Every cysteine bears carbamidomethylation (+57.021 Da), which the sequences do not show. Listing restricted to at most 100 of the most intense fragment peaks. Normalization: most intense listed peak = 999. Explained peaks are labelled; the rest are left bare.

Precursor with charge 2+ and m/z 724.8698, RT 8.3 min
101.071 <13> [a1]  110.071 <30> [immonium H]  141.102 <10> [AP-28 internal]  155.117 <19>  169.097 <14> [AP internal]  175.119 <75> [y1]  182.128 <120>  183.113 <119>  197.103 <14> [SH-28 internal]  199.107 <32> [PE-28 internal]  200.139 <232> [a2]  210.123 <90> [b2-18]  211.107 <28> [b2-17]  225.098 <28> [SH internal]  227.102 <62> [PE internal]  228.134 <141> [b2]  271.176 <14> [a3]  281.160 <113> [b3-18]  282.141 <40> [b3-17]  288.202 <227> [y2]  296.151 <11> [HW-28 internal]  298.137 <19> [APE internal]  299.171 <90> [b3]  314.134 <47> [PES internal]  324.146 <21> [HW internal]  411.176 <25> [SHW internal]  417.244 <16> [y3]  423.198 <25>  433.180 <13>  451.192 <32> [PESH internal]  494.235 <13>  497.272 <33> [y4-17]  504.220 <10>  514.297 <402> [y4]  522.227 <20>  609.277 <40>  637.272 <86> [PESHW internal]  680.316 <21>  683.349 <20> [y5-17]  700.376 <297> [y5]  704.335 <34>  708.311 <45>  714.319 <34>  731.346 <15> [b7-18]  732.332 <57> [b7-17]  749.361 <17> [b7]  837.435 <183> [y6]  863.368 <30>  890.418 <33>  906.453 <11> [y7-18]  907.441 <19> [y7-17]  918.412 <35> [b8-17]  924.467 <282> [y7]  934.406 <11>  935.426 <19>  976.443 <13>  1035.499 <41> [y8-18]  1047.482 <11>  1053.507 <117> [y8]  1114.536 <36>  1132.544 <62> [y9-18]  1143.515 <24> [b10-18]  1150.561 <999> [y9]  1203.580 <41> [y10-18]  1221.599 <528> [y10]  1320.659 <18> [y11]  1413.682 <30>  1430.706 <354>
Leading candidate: QVAPESHWPELR (almost certain)
Modifications: none | Calculated monoisotopic mass: 1447.7208 Da | Precursor mass error: +2.9 ppm | Matched intensity: 82% | Observed mass: 1447.725 Da

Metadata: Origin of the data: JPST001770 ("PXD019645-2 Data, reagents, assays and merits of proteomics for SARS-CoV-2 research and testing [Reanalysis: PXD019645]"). Proteolytic enzyme: trypsin. Instrument used: Orbitrap Fusion Lumos.